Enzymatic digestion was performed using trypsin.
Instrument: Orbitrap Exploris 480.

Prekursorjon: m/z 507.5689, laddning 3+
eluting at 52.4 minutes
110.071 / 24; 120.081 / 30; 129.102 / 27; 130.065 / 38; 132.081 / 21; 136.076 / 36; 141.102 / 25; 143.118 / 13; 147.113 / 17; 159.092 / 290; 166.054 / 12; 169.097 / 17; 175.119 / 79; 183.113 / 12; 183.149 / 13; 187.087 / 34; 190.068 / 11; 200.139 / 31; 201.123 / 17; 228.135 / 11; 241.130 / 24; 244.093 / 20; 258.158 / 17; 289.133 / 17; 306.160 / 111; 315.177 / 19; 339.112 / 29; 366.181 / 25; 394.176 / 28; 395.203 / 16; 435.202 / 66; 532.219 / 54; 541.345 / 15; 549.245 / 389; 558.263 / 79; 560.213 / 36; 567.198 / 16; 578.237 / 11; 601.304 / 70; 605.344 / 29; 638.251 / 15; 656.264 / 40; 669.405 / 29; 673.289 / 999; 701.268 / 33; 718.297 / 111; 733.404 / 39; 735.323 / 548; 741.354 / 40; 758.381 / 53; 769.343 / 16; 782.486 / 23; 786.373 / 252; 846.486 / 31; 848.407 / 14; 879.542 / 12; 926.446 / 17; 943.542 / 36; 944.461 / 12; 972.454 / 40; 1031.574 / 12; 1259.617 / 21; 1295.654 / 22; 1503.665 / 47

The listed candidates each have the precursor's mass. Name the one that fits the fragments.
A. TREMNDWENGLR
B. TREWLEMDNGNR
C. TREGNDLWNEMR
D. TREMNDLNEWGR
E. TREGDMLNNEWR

Answer: C

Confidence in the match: secure, 99%
Fragment matches: 159.09 (imm(W)) | 175.12 (y1) | 241.13 (b2-NH3) | 244.09 (NE internal) | 258.16 (b2) | 289.13 (y2-NH3) | 306.16 (y2) | 435.20 (y3) | 532.22 (y4-NH3) | 549.25 (y4) | 558.26 (b5) | 656.26 (b6-NH3) | 673.29 (b6) | 718.30 (y5-NH3) | 735.32 (y5) | 758.38 (a7) | 769.34 (b7-NH3) | 786.37 (b7) | 848.41 (y6) | 944.46 (a8) | 972.45 (b8)